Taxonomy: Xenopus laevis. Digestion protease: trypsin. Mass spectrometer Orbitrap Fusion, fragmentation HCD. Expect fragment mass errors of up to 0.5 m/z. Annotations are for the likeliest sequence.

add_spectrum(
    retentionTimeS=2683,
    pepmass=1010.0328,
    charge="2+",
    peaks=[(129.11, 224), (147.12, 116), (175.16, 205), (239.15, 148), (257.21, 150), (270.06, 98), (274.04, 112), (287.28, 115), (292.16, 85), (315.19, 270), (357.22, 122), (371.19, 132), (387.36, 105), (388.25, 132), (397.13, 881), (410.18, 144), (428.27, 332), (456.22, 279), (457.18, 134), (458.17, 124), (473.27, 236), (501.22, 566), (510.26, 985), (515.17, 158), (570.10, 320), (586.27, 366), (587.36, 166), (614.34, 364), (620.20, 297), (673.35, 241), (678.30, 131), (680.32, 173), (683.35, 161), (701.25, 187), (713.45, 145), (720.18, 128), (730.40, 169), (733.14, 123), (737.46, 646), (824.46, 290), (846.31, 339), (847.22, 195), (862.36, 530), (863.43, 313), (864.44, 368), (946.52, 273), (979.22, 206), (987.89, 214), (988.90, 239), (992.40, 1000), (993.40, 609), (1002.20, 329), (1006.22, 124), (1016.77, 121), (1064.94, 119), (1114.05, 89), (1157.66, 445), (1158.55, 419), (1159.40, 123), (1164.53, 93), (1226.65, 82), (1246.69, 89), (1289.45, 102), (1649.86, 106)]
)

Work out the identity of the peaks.
175.16 y1 | 274.04 y2 | 387.36 y3 | 673.35 y6 | 1157.66 y11 | 371.19 b3 | 862.36 b7 | 1289.45 b11 | 257.21 y2-NH3 | 713.45 y7-NH3 | 239.15 b2-NH3 | 730.40 y7 or b6-NH3 | 863.43 b7 M+1

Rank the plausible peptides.
1) VRDTFQDSQVIGQTGIVR 0.99

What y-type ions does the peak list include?
y1, y2, y3, y6 and y11.

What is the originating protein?
Transcription elongation factor SPT5 (supt5h.S, A1L1H7), residues 985 to 1002; it is shared, with other genes numbering 2.

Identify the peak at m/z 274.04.
What appears at m/z 274.04 is y2, namely the last 2 residues (VR), charge 1+.

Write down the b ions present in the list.
b3, b7 and b11.